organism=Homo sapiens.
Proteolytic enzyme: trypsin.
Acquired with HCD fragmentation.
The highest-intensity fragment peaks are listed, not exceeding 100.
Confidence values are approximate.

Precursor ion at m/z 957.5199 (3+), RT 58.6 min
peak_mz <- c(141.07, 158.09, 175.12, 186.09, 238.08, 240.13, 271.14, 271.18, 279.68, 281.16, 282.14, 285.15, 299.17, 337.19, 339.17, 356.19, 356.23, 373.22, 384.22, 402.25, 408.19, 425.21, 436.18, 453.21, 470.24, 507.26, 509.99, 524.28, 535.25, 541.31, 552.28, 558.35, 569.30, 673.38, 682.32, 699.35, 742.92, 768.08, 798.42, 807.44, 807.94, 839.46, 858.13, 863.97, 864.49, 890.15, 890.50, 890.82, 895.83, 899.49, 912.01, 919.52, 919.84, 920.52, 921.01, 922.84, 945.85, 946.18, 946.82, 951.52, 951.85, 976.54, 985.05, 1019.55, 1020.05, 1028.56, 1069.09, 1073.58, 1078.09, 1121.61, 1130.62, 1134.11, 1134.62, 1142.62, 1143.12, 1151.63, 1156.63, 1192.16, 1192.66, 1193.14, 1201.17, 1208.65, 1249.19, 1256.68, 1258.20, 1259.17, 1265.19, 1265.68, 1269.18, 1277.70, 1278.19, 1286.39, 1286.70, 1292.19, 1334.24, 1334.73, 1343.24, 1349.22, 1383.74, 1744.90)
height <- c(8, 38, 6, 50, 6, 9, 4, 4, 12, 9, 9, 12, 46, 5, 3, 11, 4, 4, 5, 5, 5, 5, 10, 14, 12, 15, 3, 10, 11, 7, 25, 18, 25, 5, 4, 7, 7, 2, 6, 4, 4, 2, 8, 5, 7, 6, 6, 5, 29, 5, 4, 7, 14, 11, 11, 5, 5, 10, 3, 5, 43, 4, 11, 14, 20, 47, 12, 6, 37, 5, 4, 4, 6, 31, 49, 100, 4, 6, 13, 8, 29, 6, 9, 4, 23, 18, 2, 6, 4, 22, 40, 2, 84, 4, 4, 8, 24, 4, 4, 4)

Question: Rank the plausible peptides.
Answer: NALGNVFVSELLETLAQLREDRQVR (prob. 99%)

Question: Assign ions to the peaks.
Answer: 175.12 is y1, 402.25 is y3, 558.35 is y4, 279.68 is y4++, 673.38 is y5, 337.19 is y5++, 742.92 is y12++, 807.44 is y13++, 863.97 is y14++, 920.52 is y15++, 985.05 is y16++, 1028.56 is y17++, 1078.09 is y18++, 1151.63 is y19++, 1201.17 is y20++, 1258.20 is y21++, 1286.70 is y22++, 858.13 is y22+++, 1343.24 is y23++, 895.83 is y23+++, 186.09 is b2, 299.17 is b3, 356.19 is b4, 470.24 is b5, 569.30 is b6, 541.31 is y4-NH3, 912.01 is y15-NH3++, 976.54 is y16-NH3++, 1019.55 is y17-H2O++, 1020.05 is y17-NH3++, 1069.09 is y18-H2O++, 1142.62 is y19-H2O++, 1143.12 is y19-NH3++, 1192.16 is y20-H2O++, 1192.66 is y20-NH3++, 1249.19 is y21-H2O++, 1277.70 is y22-H2O++, 1278.19 is y22-NH3++, 1334.24 is y23-H2O++, 1334.73 is y23-NH3++, 281.16 is b3-H2O, 282.14 is b3-NH3, 339.17 is b4-NH3, 453.21 is b5-NH3, 552.28 is b6-NH3, 699.35 is b7-NH3, 798.42 is b8-NH3, 158.09 is a2, 271.18 is a3, 951.52 is p-H2O+++, 951.85 is p-NH3+++, 271.14 is internal GNV, 285.15 is internal LGN, 384.22 is internal LGNV, 807.94 is y13++ M+1